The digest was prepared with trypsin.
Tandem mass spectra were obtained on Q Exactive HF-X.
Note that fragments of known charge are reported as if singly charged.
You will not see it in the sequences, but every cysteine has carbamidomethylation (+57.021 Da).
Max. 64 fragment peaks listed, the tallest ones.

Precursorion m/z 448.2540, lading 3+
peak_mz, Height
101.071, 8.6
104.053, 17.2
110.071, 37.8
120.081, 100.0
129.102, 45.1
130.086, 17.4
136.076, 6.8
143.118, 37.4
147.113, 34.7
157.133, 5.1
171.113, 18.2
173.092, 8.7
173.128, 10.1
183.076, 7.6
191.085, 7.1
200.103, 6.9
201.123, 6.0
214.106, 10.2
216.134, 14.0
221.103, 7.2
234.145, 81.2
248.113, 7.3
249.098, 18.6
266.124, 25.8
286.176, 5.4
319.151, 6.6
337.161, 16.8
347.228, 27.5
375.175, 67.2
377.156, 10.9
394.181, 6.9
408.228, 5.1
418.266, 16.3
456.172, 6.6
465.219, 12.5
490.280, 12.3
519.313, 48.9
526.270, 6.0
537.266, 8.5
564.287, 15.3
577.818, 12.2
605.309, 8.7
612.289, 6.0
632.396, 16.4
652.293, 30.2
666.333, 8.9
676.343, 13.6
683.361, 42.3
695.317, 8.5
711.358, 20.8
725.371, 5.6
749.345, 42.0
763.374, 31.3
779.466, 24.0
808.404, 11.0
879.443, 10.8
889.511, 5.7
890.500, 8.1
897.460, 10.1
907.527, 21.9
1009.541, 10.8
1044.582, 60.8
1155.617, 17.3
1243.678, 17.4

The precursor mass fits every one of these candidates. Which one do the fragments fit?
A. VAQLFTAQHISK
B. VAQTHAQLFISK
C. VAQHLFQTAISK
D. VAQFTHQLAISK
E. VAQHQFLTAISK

E, peptide VAQHQFLTAISK.

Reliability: 0.99
Peak labels:
y1	147.113
y2	234.145
y3	347.228
y4	418.266
y5	519.313
y6	632.396
y7	779.466
y8	907.527
y9	1044.582
y11	1243.678
b2	171.113
b5	564.287
b6	711.358
y1-18	129.102
y1-17	130.086
y2-18	216.134
y4-17^2	201.123
y8-18	889.511
y8-17	890.500
y10-17	1155.617
y10-18^2	577.818
a2	143.118
a6	683.361
int TA	173.092
int AQ	200.103
int QH	266.124
int LTA	286.176
int AQH	337.161
int QHQ	394.181
int AQHQ	465.219
immonium Q	101.071
immonium H	110.071
immonium F	120.081